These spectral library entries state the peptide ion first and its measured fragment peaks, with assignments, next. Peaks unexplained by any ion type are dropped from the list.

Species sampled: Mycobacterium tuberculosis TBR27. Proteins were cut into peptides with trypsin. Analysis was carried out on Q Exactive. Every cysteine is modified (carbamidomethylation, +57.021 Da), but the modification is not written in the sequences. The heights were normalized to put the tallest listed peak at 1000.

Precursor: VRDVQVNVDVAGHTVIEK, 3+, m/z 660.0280
383.229;1000 y7-H2O++
1025.540;645 b9
147.113;566 y1
598.332;561 b5
854.484;516 y8
811.452;459 b7
129.103;436 y1-H2O
296.199;377 internal-TVI-H2O
120.082;346 b2-NH3++
783.442;336 y7
1068.577;333 y10
697.407;176 b6
130.087;158 y1-NH3
314.208;150 internal-TVI
258.146;149 y2-H2O
669.406;147 a6
186.124;130 y3-H2O++
745.893;126 b14++
737.387;126 b14-NH3++
589.360;122 y5
786.430;118 b15-H2O++
470.274;109 b4
427.749;105 y8++
Posterior probability: 99%

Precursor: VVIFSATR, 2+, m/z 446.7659
694.388;1000 y6
171.149;810 a2
581.304;724 y5
199.144;449 b2
434.236;406 y4
175.119;189 y1
233.165;130 internal-IF-CO
793.458;105 y7
185.165;84 internal-VI-CO
259.140;82 y2-NH3
120.081;73 F immonium
261.160;63 internal-IF
330.178;59 y3-NH3
564.280;56 y5-NH3
158.092;55 y1-NH3
563.292;55 y5-H2O
417.209;51 y4-NH3
347.203;51 y3
676.379;43 y6-H2O
312.228;38 b3
775.451;35 y7-H2O
677.365;32 y6-NH3
213.159;30 internal-VI
276.166;29 y2
348.192;28 internal-IFS
235.107;20 internal-FS
Posterior probability: 99%